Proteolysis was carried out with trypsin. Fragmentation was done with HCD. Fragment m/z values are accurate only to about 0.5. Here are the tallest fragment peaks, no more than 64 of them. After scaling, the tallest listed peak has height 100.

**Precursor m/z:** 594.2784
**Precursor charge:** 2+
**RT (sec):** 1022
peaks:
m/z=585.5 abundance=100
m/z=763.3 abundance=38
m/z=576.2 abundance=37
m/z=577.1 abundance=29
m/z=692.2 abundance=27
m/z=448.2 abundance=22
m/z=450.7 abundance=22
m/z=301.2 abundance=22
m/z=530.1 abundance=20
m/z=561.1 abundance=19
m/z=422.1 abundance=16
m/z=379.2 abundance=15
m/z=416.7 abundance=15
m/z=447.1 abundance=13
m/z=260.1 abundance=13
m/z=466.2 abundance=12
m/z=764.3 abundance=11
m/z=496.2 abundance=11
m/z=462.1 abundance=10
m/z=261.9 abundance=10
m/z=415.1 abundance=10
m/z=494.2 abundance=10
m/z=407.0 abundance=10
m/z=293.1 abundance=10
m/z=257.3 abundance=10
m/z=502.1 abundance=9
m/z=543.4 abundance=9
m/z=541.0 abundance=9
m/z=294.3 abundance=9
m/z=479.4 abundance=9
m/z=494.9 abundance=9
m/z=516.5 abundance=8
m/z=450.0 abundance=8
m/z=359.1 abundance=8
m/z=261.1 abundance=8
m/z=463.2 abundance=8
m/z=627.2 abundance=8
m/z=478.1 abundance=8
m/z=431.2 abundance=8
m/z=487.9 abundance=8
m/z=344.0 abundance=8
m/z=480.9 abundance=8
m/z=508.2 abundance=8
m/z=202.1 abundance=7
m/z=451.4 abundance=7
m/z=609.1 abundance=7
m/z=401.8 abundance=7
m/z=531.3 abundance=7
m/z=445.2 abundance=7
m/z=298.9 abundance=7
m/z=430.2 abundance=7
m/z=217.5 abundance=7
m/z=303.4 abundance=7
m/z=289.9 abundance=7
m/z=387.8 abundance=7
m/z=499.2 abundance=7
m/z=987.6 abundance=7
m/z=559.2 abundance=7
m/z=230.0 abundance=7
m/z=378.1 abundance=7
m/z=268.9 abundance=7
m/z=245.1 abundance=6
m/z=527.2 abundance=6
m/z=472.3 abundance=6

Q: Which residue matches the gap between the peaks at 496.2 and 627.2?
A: The residue mass of methionine (M) is 131.0, which matches the gap of 131.0.

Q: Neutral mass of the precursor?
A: 1186.542 Da, the result of (m/z minus 1.00728) times 2.

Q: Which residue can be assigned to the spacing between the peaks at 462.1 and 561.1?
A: They sit 99.0 apart, and that matches valine (V) (residue mass 99.1).

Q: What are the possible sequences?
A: EASHAMVEASR, probability 0.99

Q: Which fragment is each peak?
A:
ion	m/z
y2-17	245.1
a3	260.1
y2	261.9
b4-18	407.0
y4-17	445.2
y8^2	450.7
y4	462.1
b5-18	478.1
y9^2	494.2
b5	496.2
y5	561.1
parent-18^2	585.5
b6-18	609.1
b6	627.2
y6	692.2
y7	763.3
y7 isotope	764.3